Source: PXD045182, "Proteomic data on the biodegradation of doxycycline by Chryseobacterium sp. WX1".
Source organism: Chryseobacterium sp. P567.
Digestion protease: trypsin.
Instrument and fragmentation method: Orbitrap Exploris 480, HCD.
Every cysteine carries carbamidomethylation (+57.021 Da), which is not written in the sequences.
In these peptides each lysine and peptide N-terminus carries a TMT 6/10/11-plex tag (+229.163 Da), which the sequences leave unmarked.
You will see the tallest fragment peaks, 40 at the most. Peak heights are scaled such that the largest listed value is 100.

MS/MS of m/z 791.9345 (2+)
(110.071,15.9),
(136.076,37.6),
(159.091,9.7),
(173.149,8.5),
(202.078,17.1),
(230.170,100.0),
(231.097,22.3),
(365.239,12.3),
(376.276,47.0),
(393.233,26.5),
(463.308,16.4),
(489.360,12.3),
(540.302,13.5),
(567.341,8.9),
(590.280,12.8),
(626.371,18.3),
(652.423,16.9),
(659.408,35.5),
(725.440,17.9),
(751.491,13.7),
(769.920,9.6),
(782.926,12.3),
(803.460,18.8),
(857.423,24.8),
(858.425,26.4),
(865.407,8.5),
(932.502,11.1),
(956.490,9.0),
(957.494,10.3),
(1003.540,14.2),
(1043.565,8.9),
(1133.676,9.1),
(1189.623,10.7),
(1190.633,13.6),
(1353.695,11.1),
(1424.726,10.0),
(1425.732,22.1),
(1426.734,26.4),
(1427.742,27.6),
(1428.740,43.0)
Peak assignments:
136.076 → imm Y
159.091 → imm W
230.170 → intact tag
365.239 → a1
376.276 → y1
393.233 → b1
659.408 → y3
803.460 → y5
932.502 → y6
1003.540 → y7
1189.623 → y8
1190.633 → y8+i
Assignment: YWAEGSPWK at M+1
Match confidence: 0.80
Measured neutral mass: 1581.854 Da (M+1 peak)